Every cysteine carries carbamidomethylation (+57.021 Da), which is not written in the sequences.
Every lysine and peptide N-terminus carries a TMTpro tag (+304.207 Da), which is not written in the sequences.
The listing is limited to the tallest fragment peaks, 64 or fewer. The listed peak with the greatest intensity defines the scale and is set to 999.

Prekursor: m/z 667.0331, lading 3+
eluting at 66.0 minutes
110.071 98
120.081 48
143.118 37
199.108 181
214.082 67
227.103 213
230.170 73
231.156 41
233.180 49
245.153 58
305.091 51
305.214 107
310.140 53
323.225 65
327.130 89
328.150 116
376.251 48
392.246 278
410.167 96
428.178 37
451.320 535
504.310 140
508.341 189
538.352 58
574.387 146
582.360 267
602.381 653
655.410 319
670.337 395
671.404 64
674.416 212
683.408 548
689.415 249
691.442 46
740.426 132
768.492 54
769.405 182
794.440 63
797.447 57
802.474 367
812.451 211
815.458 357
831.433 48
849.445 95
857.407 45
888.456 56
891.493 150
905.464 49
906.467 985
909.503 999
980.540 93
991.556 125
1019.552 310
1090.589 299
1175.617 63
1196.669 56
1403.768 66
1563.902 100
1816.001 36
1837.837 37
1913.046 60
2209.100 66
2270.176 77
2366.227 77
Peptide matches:
* SPISCGLAPETMK - high, 99%
Error: -0.0 ppm
Intensity explained: 63%
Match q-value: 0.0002
Residues the ladder does not order: P2-I3
Explained peaks:
110.071 98 ?
120.081 48 ?
143.118 37 ?
199.108 181 internal PE-CO
214.082 67 ?
227.103 213 internal PE
230.170 73 ?
231.156 41 ?
233.180 49 ?
245.153 58 ?
305.091 51 internal SCG
305.214 107 cleaved tag
310.140 53 internal PET-H2O
323.225 65 ?
327.130 89 ?
328.150 116 internal PET
376.251 48 ?
392.246 278 b1
410.167 96 ?
428.178 37 ?
451.320 535 y1
504.310 140 ?
508.341 189 ?
538.352 58 ?
574.387 146 a3
582.360 267 y2
602.381 653 b3
655.410 319 ?
670.337 395 ?
671.404 64 b4-H2O
674.416 212 ?
683.408 548 y3
689.415 249 b4
691.442 46 ?
740.426 132 ?
768.492 54 ?
769.405 182 ?
794.440 63 y4-H2O
797.447 57 ?
802.474 367 ?
812.451 211 y4
815.458 357 ?
831.433 48 b5-H2O
849.445 95 b5
857.407 45 ?
888.456 56 b6-H2O
891.493 150 y5-H2O
905.464 49 ?
906.467 985 b6
909.503 999 y5
980.540 93 y6
991.556 125 a7
1019.552 310 b7
1090.589 299 b8
1175.617 63 ?
1196.669 56 ?
1403.768 66 ?
1563.902 100 ?
1816.001 36 ?
1837.837 37 ?
1913.046 60 ?
2209.100 66 ?
2270.176 77 ?
2366.227 77 ?

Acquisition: Taxonomy: Rattus norvegicus. Conditions of this sample: material: hippocampus; time: aged (70 weeks old at start); tmt mix: ethanol gavage and water gavage rats; fraction: 6. The protein sample was treated with trypsin for digestion. Source instrument: Q Exactive HF.